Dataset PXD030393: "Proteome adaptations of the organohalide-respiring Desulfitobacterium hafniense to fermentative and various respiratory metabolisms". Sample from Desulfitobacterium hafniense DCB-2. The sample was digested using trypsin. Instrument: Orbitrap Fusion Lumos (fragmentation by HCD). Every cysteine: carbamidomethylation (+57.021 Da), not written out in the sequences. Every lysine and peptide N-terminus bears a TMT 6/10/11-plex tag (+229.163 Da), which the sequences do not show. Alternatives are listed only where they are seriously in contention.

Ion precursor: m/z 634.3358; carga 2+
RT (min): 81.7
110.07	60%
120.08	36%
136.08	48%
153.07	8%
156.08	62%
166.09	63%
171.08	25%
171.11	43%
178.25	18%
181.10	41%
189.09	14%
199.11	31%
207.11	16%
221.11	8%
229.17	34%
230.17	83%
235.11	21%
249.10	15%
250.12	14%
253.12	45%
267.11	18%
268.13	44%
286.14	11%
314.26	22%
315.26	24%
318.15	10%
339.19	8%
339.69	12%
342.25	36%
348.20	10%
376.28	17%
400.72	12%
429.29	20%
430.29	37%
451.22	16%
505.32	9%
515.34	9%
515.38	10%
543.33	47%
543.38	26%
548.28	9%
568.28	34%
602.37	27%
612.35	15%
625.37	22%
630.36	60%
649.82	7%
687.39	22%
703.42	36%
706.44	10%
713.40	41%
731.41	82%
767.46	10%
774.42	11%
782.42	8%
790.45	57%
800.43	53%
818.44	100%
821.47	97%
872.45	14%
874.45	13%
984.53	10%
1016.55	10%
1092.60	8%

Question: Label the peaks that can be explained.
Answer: 156.08 -> y1, 430.29 -> b2, 543.38 -> b3, 706.44 -> b4, 821.47 -> b5, 984.53 -> b6, 267.11 -> y2-17, 315.26 -> a1, 515.38 -> a3, 110.07 -> Imm-H, 136.08 -> Imm-Y, 230.17 -> cleaved tag

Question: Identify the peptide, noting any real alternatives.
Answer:
* ISIYDYQH: 98%

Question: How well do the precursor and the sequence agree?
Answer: The calculated m/z is 634.3296, so the error is +9.7 ppm.